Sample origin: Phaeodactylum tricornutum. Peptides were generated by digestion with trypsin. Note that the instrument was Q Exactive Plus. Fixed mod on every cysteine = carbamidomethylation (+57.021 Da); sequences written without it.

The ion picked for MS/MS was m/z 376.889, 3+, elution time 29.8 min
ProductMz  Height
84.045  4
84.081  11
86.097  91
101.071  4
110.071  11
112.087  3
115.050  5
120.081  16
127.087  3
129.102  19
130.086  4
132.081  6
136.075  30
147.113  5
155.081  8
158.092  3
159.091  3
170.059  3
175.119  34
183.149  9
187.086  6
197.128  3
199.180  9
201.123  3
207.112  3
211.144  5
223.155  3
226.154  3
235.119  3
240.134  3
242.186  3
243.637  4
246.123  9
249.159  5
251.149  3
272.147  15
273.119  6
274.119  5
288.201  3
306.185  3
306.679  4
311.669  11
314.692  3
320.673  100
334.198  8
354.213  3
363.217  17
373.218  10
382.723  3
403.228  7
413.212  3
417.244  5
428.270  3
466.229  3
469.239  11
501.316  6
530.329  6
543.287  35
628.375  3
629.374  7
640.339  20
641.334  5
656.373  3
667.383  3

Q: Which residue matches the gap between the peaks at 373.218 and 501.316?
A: For a gap of 128.098, the match is lysine (K), with residue mass 128.095.

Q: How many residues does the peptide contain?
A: 9 amino acid residues.

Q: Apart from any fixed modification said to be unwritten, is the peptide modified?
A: No.

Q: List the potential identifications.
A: SWLLQKPTR
Match confidence: 99%

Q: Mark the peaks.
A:
- y1, 175.119
- y3, 373.218
- y4, 501.316
- y5, 629.374
- y7^2, 428.270
- b2, 274.119
- y1-17, 158.092
- y5-18^2, 306.185
- y5-17^2, 306.679
- y6-17^2, 363.217
- a2, 246.123
- internal QKP, 354.213
- imm. Q-17, 84.045
- imm. K-17, 84.081
- imm. L/I, 86.097
- imm. Q, 101.071
- imm. R-17, 112.087
- imm. W, 159.091

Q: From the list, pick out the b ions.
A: b2.

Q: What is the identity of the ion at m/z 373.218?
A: m/z 373.218 corresponds to y3, i.e. the last 3 residues (PTR), charge 1+.

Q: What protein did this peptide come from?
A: Methyltransferase (PTTT1_LOCUS54342, A0A8J9SJD4), residues 264 to 272 (other genes whose proteins hold it: 1).